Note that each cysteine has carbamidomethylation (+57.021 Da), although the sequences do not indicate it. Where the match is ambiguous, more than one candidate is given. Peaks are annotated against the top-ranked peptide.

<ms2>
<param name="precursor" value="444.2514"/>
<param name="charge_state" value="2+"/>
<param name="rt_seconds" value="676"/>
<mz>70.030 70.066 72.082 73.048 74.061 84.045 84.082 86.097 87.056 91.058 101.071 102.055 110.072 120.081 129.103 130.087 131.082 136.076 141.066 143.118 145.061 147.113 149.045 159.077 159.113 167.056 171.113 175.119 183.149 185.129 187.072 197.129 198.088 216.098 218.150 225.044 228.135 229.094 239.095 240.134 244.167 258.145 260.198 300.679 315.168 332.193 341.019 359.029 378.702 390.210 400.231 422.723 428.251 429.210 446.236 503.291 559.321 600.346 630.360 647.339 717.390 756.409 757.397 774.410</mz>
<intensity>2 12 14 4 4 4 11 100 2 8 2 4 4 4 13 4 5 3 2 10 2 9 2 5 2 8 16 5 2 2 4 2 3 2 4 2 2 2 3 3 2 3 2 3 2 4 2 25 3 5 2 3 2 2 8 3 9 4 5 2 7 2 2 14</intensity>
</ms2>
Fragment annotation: y1 147.113, y2 218.150, y3 332.193, y4 446.236, y5 559.321, y6 630.360, y7 717.390, y8 774.410, b2 171.113, b3 258.145, y1-H2O 129.103, y1-NH3 130.087, y3-NH3 315.168, y4-NH3 429.210, y8-H2O++ 378.702, b3-H2O 240.134, a2 143.118, internal SA-CO 131.082, internal SA-H2O 141.066, internal GS 145.061, internal SA 159.077, internal AL 185.129, internal GSA-H2O 198.088, internal GSA 216.098, internal LN 228.135, internal NN 229.094, imm. K-NH3 84.082, imm. L/I 86.097, imm. N 87.056
Peptide candidates:
1) LGSALNNAK, confident
Chemical formula: C37H66N12O13; Error: +1.1 ppm; Share of listed intensity explained: 62%; Observed mass: 886.488 Da

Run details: The sample was digested using trypsin. Spectra were acquired by HCD fragmentation.